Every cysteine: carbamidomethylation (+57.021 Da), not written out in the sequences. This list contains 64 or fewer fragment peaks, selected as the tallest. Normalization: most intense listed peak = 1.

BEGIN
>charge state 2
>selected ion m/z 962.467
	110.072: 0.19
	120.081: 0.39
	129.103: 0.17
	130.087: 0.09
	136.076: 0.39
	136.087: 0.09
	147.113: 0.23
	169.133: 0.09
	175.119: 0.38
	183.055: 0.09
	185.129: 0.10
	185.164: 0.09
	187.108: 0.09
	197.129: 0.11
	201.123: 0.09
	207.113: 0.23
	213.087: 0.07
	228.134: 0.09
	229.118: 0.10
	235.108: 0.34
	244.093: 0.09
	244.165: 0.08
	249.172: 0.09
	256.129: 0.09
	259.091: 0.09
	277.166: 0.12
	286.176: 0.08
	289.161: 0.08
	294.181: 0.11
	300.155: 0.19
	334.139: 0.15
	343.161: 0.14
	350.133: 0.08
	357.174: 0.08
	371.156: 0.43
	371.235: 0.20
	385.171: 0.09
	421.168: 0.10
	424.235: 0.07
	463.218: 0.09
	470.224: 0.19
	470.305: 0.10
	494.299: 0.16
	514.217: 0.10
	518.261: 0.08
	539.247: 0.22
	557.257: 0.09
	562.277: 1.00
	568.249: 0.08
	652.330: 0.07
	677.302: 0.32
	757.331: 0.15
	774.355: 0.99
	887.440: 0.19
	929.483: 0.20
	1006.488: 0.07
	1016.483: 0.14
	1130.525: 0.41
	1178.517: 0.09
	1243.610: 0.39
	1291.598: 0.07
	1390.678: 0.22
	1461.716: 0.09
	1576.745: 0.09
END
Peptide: YALDAFLNELPN(+0.98)CINR
Chance of being right: 98%
Alternatives: -
Monoisotopic mass: 1922.9196 Da | Matched intensity: 61% | Measured neutral mass: 1922.919 Da
Ions assigned: 562.28: y4 | 774.36: y6 | 1130.53: y9 | 1243.61: y10 | 120.08: immonium F | 136.08: immonium Y | 175.12: y1 | 235.11: b2 | 677.30: y5 | 207.11: a2 | 1390.68: y11 | 887.44: y7 | 300.16: ALD internal | 757.33: y6-NH3 | 334.14: DAF internal | 1016.48: y8 | 229.12: LD internal | 185.13: AL internal | 1461.72: y12 | 1576.75: y13 | 201.12: LD-CO internal | 244.09: NE internal | 557.26: y9-NH3²⁺ | 463.22: b4 | 228.13: LN internal | 289.16: y2 | 357.17: LNE internal | 213.09: PN(+0.98) internal

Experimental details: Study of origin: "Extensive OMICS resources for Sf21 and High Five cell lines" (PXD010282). Species listed for the study: Spodoptera frugiperda and Trichoplusia ni. Sample conditions: strain: Sf21; material: cells; extract: tryptic peptides, high pH reversed-phase prefractionated; method: MaxQuant Andromeda peak list, HCD FTMS. Enzyme used for proteolysis: trypsin. Fragment m/z values are singly charged equivalents where a charge could be assigned, and as recorded otherwise.